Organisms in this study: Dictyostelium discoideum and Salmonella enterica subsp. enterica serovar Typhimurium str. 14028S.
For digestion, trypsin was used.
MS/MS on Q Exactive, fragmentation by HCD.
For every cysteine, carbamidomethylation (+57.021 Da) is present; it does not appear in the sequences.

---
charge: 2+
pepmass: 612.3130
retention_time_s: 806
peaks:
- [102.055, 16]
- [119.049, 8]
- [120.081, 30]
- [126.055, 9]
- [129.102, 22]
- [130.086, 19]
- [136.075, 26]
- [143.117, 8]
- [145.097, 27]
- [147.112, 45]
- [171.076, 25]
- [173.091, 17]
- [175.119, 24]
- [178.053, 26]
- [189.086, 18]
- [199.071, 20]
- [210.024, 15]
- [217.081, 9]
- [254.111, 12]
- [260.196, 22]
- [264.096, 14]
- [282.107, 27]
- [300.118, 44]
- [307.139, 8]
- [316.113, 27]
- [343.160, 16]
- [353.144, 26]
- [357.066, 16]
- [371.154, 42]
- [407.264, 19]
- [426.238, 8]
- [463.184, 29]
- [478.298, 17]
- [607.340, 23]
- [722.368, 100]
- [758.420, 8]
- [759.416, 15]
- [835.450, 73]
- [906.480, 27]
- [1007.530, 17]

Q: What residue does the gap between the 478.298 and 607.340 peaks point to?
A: The interval measures 129.042 and matches glutamate (E), residue mass 129.043.

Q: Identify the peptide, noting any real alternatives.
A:
- ESTAIDEAFIK	0.99

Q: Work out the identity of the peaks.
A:
- 722.368: y6
- 835.450: y7
- 147.112: y1
- 300.118: b3-H2O
- 371.154: b4-H2O
- 120.081: immonium F
- 906.480: y8
- 145.097: int. TA-CO
- 316.113: int. DEA
- 607.340: y5
- 129.102: y1-H2O
- 260.196: y2
- 199.071: b2-H2O
- 130.086: y1-NH3
- 407.264: y3
- 189.086: a2
- 1007.530: y9
- 478.298: y4
- 173.091: int. TA
- 102.055: a1
- 217.081: b2

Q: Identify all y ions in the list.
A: y1, y2, y3, y4, y5, y6, y7, y8 and y9.

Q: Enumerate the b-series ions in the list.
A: b2.

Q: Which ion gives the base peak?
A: Identity of m/z 722.368: y6 - the last 6 residues (DEAFIK), charge 1+.